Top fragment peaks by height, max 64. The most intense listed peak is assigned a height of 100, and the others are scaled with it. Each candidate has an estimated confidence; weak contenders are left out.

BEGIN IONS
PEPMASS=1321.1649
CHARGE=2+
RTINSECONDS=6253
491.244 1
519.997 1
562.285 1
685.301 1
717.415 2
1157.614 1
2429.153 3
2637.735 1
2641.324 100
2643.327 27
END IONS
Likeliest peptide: LVDYILGTYQAIDEDTNKAASNVK - tentative, 60%
Neutral mass: 2640.315 Da
Assigned peaks: 2641.324 -> precursor; 2429.153 -> y22; 717.415 -> b6; 491.244 -> b4

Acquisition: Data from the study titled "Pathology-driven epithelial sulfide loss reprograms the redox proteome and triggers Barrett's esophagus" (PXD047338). The sample originates from Homo sapiens. Sample conditions: material: esophageal biopsy. Peptides were produced with trypsin as the protease. Note that the instrument was timsTOF Pro 2.